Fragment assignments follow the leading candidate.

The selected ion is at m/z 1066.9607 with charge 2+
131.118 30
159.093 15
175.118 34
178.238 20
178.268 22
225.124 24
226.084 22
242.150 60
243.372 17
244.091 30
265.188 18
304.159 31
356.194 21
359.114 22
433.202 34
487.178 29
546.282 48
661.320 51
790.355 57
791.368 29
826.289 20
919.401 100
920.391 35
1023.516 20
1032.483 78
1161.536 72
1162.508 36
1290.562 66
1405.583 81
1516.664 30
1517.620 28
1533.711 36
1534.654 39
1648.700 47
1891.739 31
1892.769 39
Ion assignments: y1 +R at 175.118, y2 +E at 304.159, y3 +E at 433.202, y4 +L at 546.282, y5 +D at 661.320, y6 +E at 790.355, y7 +E at 919.401, y8 +L at 1032.483, y9 +E at 1161.536, y10 +E at 1290.562, y11 +D at 1405.583, y13 +DQ at 1648.700, y15 +NE at 1891.739, b2 +IQ at 242.150, b3 +N at 356.194, b2-NH3 at 225.124, internal NE at 244.091, internal QNED at 487.178
Assignment: IQNEDQDEELEEDLEER (confidence 99%)
Calculated monoisotopic mass: 2131.9029 Da; Precursor error: +1.8 ppm; Intensity explained: 65%; Backbone bonds with an ion: 14 of 16; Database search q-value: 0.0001

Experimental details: Sample details: organism: Saccharomyces cerevisiae. The enzyme used for digestion was trypsin. Dissociation method: HCD.